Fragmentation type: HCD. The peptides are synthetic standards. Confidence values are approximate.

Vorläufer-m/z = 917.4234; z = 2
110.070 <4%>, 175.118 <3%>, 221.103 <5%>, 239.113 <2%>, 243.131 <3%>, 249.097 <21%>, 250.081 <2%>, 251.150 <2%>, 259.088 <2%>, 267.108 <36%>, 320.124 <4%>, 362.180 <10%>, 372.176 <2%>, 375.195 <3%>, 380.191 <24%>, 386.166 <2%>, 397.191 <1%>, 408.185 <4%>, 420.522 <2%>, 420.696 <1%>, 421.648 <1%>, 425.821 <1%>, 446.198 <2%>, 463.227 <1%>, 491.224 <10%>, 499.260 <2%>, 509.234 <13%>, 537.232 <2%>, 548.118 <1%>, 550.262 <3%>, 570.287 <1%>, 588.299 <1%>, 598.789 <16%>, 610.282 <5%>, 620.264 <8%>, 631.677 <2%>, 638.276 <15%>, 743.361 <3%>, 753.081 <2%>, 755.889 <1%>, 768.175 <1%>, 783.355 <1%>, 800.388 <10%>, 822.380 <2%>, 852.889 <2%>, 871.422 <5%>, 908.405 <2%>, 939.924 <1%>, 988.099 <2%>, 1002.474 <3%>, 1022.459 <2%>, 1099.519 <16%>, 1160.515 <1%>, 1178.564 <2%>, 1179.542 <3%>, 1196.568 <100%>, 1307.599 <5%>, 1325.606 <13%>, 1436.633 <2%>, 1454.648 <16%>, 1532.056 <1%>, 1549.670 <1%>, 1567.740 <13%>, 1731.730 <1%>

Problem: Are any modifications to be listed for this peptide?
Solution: No reportable modification.

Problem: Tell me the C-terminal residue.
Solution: Arginine (R)

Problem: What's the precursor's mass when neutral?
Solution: It is 1832.832 Da, since (m/z − 1.00728) × 2 gives that value.

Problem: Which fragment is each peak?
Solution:
175.118: y1 +R
375.195: y3 +AE
743.361: y7
800.388: y8 +G
871.422: y9 +A
1002.474: y10 +M
1099.519: y11 +P
550.262: y11(2+)
1196.568: y12 +P
598.789: y12(2+)
1325.606: y13 +E
1454.648: y14 +E
1567.740: y15 +L
852.889: y16(2+) +H
267.108: b2 +EH
380.191: b3 +L
509.234: b4 +E
638.276: b5 +E
783.355: y8-17
1178.564: y12-18
1179.542: y12-17
1307.599: y13-18
1436.633: y14-18
249.097: b2-18
362.180: b3-18
491.224: b4-18
620.264: b5-18
537.232: b10-18(2+)
239.113: a2
610.282: a5
908.405: prec-18(2+)
243.131: internal LE
251.150: internal HL
372.176: internal LEE
397.191: internal PPMA
110.070: immonium H

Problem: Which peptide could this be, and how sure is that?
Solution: {"EHLEEPPMAGPAAEAER": "99%"}

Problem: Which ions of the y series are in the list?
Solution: y1, y3, y7, y8, y9, y10, y11, y12, y13, y14, y15 and y16.